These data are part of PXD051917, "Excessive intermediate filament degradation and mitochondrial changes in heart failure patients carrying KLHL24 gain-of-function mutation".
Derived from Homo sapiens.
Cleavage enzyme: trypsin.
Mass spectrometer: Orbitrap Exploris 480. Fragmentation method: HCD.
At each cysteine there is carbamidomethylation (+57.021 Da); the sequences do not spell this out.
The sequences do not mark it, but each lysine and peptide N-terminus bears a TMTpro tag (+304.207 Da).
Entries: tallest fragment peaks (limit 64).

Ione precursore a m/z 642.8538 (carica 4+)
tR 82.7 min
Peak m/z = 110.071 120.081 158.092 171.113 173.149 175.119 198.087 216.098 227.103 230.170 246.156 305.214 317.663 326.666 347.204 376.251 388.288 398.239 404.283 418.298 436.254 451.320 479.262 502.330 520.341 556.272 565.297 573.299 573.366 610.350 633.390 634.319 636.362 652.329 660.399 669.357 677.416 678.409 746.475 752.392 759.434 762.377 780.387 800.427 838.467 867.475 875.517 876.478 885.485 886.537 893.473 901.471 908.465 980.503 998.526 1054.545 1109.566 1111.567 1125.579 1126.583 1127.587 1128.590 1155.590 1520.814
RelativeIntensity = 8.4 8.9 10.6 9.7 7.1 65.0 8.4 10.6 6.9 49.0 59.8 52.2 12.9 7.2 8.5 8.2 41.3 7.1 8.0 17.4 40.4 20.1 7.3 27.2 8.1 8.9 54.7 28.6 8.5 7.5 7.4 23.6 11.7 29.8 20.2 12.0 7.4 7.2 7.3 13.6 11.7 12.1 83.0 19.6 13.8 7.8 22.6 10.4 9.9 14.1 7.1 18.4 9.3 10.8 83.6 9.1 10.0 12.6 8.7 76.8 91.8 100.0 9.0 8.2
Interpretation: MESQLSASKPTGGLPETAR (99%)
PTMs: only the fixed ones
Chemical formula: C97[13C]14H188N26[15N]4O36S
Calculated monoisotopic mass: 2567.3874 Da
Explained intensity: 53%
Bond coverage: 14 of 18
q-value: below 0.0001
Species: Homo sapiens
Order not shown by the fragments: S8-K9, G12-L14, P15-E16
Interpreted peaks: y(1) 175.12, y(2) 246.16, y(3) 347.20, y(5) 573.30, y(8) 800.43, y(9) 901.47, y(10) 998.53, y(12)²⁺ 759.43, y(14)²⁺ 838.47, b(1) 436.25, b(2) 565.30, b(3) 652.33, b(4) 780.39, b(5) 893.47, b(6) 980.50, y(1)-NH3 158.09, y(5)-NH3 556.27, y(6)-NH3 669.36, b(3)-H2O 634.32, b(4)-H2O 762.38, b(11)-NH3²⁺ 876.48, a(4) 752.39, internal GL 171.11, internal SQ-H2O 198.09, internal SQ 216.10, internal PE 227.10, internal SK-H2O 502.33, internal SK 520.34, internal SASK 678.41, intact tag 305.21